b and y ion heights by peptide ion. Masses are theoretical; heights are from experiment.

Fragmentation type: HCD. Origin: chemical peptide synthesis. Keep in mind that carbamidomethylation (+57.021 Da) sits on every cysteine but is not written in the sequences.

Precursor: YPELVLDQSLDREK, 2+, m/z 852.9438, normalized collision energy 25
147.1128 [0.113] "y1"
261.1234 [0.184] "b2"
276.1554 [0.077] "y2"
390.1660 [0.307] "b3"
432.2565 [0.467] "y3"
503.2500 [0.329] "b4"
547.2834 [0.113] "y4"
601.8224 [0.042] "y10++"
602.3184 [0.501] "b5"
658.3644 [0.231] "y11++"
660.3675 [0.075] "y5"
715.4025 [0.187] "b6"
722.8857 [0.361] "y12++"
747.3995 [0.123] "y6"
771.4121 [1.000] "y13++"
779.8910 [0.211] "b13++"
830.4294 [0.649] "b7"
875.4581 [0.712] "y7"
958.4880 [0.044] "b8"
990.4850 [0.460] "y8"
1103.5691 [0.764] "y9"
1202.6376 [0.439] "y10"
1273.6311 [0.205] "b11"
1315.7216 [0.168] "y11"
1429.7322 [0.043] "b12"
1444.7642 [0.185] "y12"
1558.7748 [0.070] "b13"

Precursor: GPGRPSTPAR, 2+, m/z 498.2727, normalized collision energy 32
155.0815 [0.079] "b2"
175.1190 [0.532] "y1"
343.2088 [0.083] "y3"
368.2041 [0.284] "b4"
375.6983 [0.074] "b8++"
392.7249 [0.045] "y7++"
411.2169 [0.049] "b9++"
469.7620 [0.045] "y9++"
628.3413 [1.000] "y6"
653.3365 [0.133] "b7"
821.4265 [0.402] "b9"

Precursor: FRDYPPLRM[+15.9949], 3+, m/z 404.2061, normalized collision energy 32
166.0532 [0.025] "y1"
210.1055 [0.029] "b3++"
266.6492 [0.037] "y4++"
304.1768 [0.074] "b2"
315.1756 [0.047] "y5++"
322.1544 [0.035] "y2"
340.1635 [0.015] "b5++"
419.2037 [1.000] "b3"
435.2384 [0.143] "y3"
532.2912 [0.790] "y4"
582.2671 [0.806] "b4"
629.3439 [0.047] "y5"
679.3198 [0.010] "b5"

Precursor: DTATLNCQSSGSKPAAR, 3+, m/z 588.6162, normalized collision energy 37
175.1190 [0.163] "y1"
207.6266 [0.012] "y4++"
217.0819 [0.377] "b2"
246.1561 [0.059] "y2"
271.6741 [0.017] "y5++"
288.1190 [0.107] "b3"
317.1932 [0.055] "y3"
343.7008 [0.036] "y7++"
387.2169 [0.065] "y8++"
389.1667 [0.111] "b4"
414.2459 [1.000] "y4"
430.7329 [0.085] "y9++"
494.7621 [0.069] "y10++"
542.3409 [0.152] "y5"
574.7775 [0.360] "y11++"
629.3729 [0.130] "y6"
631.7990 [0.463] "y12++"
686.3944 [0.366] "y7"
688.3410 [0.180] "y13++"
738.8648 [0.103] "y14++"
773.4265 [0.488] "y8"
776.3243 [0.009] "b7"
860.4584 [0.843] "y9"
988.5170 [0.355] "y10"
1148.5477 [0.177] "y11"
1262.5906 [0.105] "y12"
1375.6747 [0.012] "y13"

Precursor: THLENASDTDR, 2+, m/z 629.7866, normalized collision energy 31
175.1190 [0.207] "y1"
239.1139 [0.930] "b2"
352.1979 [0.320] "b3"
391.1936 [0.137] "y3"
481.2405 [0.063] "b4"
579.2627 [0.348] "y10++"
593.2526 [0.143] "y5"
664.2897 [0.075] "y6"
778.3326 [0.285] "y7"
907.3752 [0.557] "y8"
1020.4592 [1.000] "y9"

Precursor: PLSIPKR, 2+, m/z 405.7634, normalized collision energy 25
175.1190 [0.074] "y1"
211.1441 [0.228] "b2"
298.1761 [0.081] "b3"
300.6950 [0.023] "y5++"
303.2139 [0.013] "y2"
357.2371 [0.073] "y6++"
400.2667 [0.246] "y3"
411.2602 [0.019] "b4"
513.3508 [0.075] "y4"
600.3828 [1.000] "y5"
713.4669 [0.316] "y6"

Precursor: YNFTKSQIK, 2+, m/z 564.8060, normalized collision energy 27
147.1128 [0.321] "y1"
260.1969 [0.091] "y2"
278.1135 [0.892] "b2"
352.7187 [0.021] "y6++"
388.2554 [0.021] "y3"
425.1819 [0.160] "b3"
426.2529 [0.450] "y7++"
435.2112 [0.024] "b7++"
475.2875 [0.330] "y4"
483.2744 [0.708] "y8++"
526.2296 [0.079] "b4"
603.3824 [0.269] "y5"
654.3246 [0.017] "b5"
704.4301 [0.674] "y6"
741.3566 [0.023] "b6"
851.4985 [1.000] "y7"
869.4152 [0.134] "b7"
965.5414 [0.169] "y8"
982.4993 [0.197] "b8"

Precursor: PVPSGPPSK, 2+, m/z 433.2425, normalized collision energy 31
147.1128 [0.048] "y1"
197.1284 [0.266] "b2"
234.1448 [0.019] "y2"
331.1976 [0.014] "y3"
335.1819 [0.451] "y7++"
428.2504 [0.085] "y4"
485.2718 [0.124] "y5"
572.3038 [0.118] "y6"
669.3566 [1.000] "y7"
768.4250 [0.029] "y8"

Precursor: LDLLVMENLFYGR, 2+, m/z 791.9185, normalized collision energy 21
175.1190 [0.029] "y1"
229.1183 [0.047] "b2"
232.1404 [0.206] "y2"
342.2024 [0.393] "b3"
395.2037 [0.257] "y3"
455.2864 [0.336] "b4"
542.2722 [0.268] "y4"
554.3548 [0.388] "b5"
564.7789 [0.016] "y9++"
621.3210 [0.040] "y10++"
655.3562 [0.072] "y5"
677.8630 [0.120] "y11++"
685.3953 [0.107] "b6"
769.3992 [0.223] "y6"
814.4379 [0.078] "b7"
898.4418 [0.343] "y7"
928.4808 [0.041] "b8"
1029.4822 [1.000] "y8"
1041.5649 [0.132] "b9"
1128.5507 [0.620] "y9"
1188.6333 [0.089] "b10"
1241.6348 [0.134] "y10"
1351.6967 [0.061] "b11"
1354.7188 [0.014] "y11"
1408.7181 [0.006] "b12"

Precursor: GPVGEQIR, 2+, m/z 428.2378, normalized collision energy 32
155.0815 [0.510] "b2"
175.1190 [0.069] "y1"
254.1499 [0.056] "b3"
288.2030 [0.022] "y2"
311.1714 [0.012] "b4"
351.2007 [0.007] "y6++"
399.7271 [0.116] "y7++"
416.2616 [0.081] "y3"
545.3042 [0.084] "y4"
568.2725 [0.007] "b6"
602.3256 [1.000] "y5"
701.3940 [0.494] "y6"

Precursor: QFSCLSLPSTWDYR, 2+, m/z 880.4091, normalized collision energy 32
175.1190 [0.046] "y1"
276.1343 [0.077] "b2"
338.1823 [0.358] "y2"
363.1663 [0.094] "b3"
453.2092 [0.031] "y3"
462.7141 [0.009] "y7++"
523.1970 [0.019] "b4"
636.2810 [0.008] "b5"
639.2885 [0.028] "y4"
723.3130 [0.017] "b6"
740.3362 [0.024] "y5"
827.3682 [0.043] "y6"
924.4210 [1.000] "y7"
1037.5051 [0.188] "y8"
1124.5371 [0.398] "y9"
1237.6212 [0.122] "y10"
1397.6519 [0.056] "y11"
1484.6838 [0.135] "y12"
1631.7522 [0.006] "y13"

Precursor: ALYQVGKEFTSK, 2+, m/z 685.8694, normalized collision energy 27
147.1128 [0.157] "y1"
185.1284 [0.208] "b2"
234.1448 [0.196] "y2"
335.1925 [0.075] "y3"
348.1918 [0.120] "b3"
476.2504 [0.220] "b4"
482.2609 [0.077] "y4"
512.2771 [0.177] "y9++"
575.3188 [0.158] "b5"
593.8088 [1.000] "y10++"
611.3035 [0.113] "y5"
650.3508 [0.237] "y11++"
739.3985 [0.062] "y6"
796.4199 [0.841] "y7"
889.4778 [0.086] "b8"
895.4883 [0.548] "y8"
1023.5469 [0.337] "y9"
1036.5463 [0.085] "b9"
1137.5939 [0.089] "b10"
1186.6102 [0.258] "y10"
1224.6259 [0.067] "b11"

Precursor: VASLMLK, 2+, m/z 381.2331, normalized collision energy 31
147.1128 [0.596] "y1"
171.1128 [0.432] "b2"
258.1448 [0.235] "b3"
260.1969 [0.660] "y2"
391.2374 [0.385] "y3"
502.2694 [0.035] "b5"
504.3214 [0.107] "y4"
591.3535 [0.873] "y5"
662.3906 [1.000] "y6"